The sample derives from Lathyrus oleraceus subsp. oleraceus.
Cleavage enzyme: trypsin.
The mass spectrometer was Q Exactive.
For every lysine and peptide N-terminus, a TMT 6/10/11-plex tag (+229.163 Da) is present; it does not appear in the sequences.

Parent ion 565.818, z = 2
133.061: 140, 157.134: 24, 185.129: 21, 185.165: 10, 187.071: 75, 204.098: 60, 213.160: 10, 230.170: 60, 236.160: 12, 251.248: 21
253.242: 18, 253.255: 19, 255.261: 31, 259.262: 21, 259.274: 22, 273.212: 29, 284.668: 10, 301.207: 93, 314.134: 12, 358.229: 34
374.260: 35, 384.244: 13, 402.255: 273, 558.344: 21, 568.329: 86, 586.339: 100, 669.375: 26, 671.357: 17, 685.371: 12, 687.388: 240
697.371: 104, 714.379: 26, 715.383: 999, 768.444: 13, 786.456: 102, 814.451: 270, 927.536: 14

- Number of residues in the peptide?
  Residue count: 9.

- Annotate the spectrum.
  y1 133.06, y2 204.10, b1 301.21, b2 402.26, b4 586.34, b5 715.38, b6 814.45, b7 927.54, y2-17 187.07, b2-18 384.24, b4-18 568.33, b5-18 697.37, a1 273.21, a2 374.26, a4 558.34, a5 687.39, a6 786.46, int LA-28 157.13, int LA 185.13, int VL-28 185.17, int VL 213.16, int PSE 314.13, tag ion 230.17

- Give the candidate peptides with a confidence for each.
  ATPSEVLAN (very strong)

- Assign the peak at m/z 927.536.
  The ion observed at m/z 927.536 is b7. It represents the first 7 residues (ATPSEVL), charge 1+.

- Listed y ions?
  y1 and y2.

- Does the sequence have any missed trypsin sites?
  Count: 0.

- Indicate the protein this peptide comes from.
  Legumin J (LEGJ, P05692, Pisum sativum), residues 464 to 472; the same sequence is also encoded elsewhere (other genes: 1).